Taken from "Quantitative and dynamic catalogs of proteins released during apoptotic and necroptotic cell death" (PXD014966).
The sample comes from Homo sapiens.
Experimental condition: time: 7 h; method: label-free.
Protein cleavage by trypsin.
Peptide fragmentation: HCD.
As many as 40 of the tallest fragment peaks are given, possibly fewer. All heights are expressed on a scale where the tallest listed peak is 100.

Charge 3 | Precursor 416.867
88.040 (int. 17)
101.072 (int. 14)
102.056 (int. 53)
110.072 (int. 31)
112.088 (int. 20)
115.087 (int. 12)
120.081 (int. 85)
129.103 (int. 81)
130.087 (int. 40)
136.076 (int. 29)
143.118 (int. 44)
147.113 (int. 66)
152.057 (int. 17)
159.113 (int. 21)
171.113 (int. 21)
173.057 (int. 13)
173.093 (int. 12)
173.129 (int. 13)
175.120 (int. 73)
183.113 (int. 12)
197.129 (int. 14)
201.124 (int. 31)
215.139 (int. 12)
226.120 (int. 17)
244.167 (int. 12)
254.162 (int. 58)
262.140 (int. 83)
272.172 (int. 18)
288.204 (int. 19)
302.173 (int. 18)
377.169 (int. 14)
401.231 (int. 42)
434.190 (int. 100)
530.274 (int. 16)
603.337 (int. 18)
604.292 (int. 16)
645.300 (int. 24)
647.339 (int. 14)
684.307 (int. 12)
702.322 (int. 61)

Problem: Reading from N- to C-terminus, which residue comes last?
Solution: Lysine [K].

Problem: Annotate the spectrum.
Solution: Imm-D (88.040); Imm-E (102.056); Imm-R-NH3 (112.088); Imm-F (120.081); y1-H2O (129.103); y1-NH3 (130.087); int. GL-CO (143.118); y1 (147.113); int. GL (171.113); int. DG (173.057); b2 (254.162); y2 (262.140); y3 (377.169); b3 (401.231); y4 (434.190); b4 (530.274); y6 (604.292); b5 (645.300); b6-H2O (684.307); b6 (702.322)

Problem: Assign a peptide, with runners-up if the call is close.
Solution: RPFEDGLGDDK (confidence 99%)